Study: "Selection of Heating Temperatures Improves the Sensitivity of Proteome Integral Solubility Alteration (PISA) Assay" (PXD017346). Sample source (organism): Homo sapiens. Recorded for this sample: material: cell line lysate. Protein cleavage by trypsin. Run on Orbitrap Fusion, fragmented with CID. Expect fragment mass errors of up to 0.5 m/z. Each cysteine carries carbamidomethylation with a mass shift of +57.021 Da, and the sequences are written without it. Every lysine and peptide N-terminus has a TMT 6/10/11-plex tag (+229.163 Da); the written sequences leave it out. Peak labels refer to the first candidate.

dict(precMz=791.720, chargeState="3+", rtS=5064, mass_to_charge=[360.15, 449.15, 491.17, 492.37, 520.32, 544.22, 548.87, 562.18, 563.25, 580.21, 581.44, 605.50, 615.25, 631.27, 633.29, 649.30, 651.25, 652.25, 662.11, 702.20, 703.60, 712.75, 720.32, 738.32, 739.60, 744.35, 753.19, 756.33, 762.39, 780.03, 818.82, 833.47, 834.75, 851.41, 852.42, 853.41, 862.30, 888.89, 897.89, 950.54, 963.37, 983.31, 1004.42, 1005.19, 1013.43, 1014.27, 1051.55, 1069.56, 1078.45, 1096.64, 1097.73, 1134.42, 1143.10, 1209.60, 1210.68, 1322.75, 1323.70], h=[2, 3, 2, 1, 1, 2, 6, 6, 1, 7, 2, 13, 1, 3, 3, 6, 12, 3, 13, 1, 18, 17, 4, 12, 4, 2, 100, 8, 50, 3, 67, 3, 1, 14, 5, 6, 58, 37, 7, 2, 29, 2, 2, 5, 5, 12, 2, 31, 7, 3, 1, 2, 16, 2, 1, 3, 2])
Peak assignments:
449.15  y4
580.21  y5
651.25  y6
738.32  y7
851.41  y8
950.54  y9
1051.55  y10
1096.64  b7
1209.60  b8
605.50  b8²⁺
1322.75  b9
662.11  b9²⁺
712.75  b10²⁺
762.39  b11²⁺
818.82  b12²⁺
862.30  b13²⁺
963.37  b15²⁺
1013.43  b16²⁺
562.18  y5-H2O
633.29  y6-H2O
720.32  y7-H2O
833.47  y8-H2O
703.60  b10-H2O²⁺
753.19  b11-H2O²⁺
888.89  b14-H2O²⁺
563.25  y5-H2O+i
652.25  y6+i
852.42  y8+i
1097.73  b7+i
1210.68  b8+i
1323.70  b9+i
Top hit: YDCGEEILITVLSAMTEEA (90%)
Modified residues: only the fixed ones
Monoisotopic mass: 2372.1330 Da
Bonds covered: 10 of 18
Cleavage: one end was not made by the enzyme
Stretches of unproven order: Y1-I7, E17-A19